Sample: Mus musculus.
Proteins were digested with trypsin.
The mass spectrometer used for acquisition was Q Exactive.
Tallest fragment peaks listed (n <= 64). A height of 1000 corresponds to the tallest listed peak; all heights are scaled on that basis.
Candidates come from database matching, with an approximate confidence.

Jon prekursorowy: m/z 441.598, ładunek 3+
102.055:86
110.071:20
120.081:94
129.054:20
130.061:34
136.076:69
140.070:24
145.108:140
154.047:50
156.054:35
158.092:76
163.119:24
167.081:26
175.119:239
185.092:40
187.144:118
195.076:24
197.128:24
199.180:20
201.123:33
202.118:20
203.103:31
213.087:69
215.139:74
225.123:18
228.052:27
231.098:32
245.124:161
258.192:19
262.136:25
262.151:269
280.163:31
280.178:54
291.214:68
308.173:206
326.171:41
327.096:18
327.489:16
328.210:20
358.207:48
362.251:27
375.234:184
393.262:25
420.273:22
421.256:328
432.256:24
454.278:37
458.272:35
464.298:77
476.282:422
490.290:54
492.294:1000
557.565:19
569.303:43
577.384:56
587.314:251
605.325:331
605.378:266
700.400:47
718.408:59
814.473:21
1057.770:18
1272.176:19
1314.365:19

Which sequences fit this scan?
(itraq4)-YLALLETLSR [almost certain, 99%]

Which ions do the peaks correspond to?
492.29 [b3]; 476.28 [y4]; 605.33 [y5]; 421.26 [b2]; 262.15 [y2]; 605.38 [b4]; 587.31 [y5-H2O]; 175.12 [y1]; 308.17 [b1]; 375.23 [y3]; 245.12 [y2-NH3]; 145.11 [whole tag]; 187.14 [internal-TL-CO]; 102.06 [imm(E)]; 464.30 [a3]; 158.09 [y1-NH3]; 215.14 [internal-TL]; 136.08 [imm(Y)]; 213.09 [internal-ET-H2O]; 718.41 [y6]; 577.38 [a4]; 280.18 [a1]; 358.21 [y3-NH3]; 700.40 [y6-H2O]; 458.27 [y4-H2O]; 201.12 [internal-LS]; 231.10 [internal-ET]; 203.10 [internal-ET-CO]; 393.26 [a2]; 197.13 [internal-TL-H2O]; 814.47 [y7-NH3]

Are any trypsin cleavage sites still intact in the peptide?
No missed sites.

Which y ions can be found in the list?
y1, y2, y3, y4, y5 and y6.